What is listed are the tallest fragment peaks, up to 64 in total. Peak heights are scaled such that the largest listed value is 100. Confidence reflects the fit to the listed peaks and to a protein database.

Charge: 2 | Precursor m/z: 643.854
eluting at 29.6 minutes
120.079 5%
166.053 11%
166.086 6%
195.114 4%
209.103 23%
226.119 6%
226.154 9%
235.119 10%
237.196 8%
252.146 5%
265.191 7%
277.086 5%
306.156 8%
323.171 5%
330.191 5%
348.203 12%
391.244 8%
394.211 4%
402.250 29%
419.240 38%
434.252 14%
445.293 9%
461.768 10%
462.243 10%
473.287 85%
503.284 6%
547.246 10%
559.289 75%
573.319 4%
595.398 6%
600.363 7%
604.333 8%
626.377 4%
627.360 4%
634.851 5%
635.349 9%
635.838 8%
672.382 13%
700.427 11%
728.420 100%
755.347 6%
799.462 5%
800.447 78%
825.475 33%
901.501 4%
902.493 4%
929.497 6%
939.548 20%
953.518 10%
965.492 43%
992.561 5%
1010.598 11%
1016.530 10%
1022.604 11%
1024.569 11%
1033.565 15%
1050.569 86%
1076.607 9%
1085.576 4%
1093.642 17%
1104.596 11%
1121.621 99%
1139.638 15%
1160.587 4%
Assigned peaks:
166.09  y1
462.24  y4
559.29  y5
1139.64  y10
600.36  b5
728.42  b6
825.48  b7
461.77  b8 2+
1121.62  b10
1033.57  b9-NH3
1104.60  b10-NH3
700.43  a6
634.85  p-H2O 2+
635.35  p-NH3 2+
195.11  internal-PP
226.12  internal-QP
323.17  internal-QPP
394.21  internal-AQPP
120.08  imm F
Candidate sequences:
#1 FPRKAQPPQAF (99%)
Modifications: none | Chemical formula: C61H91N17O14 | Monoisotopic mass: 1285.6931 Da | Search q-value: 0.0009 | From protein: AT-rich interactive domain-containing protein 3A (ARID3A, Q99856) | Species: Homo sapiens | Precursor neutral mass: 1285.693 Da | Stretches of unproven order: P2-A5, Q9-A10

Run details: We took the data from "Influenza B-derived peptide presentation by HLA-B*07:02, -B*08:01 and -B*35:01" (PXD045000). Biological source: Homo sapiens. No protease step here; the peptides were measured undigested. Data were collected on Q Exactive.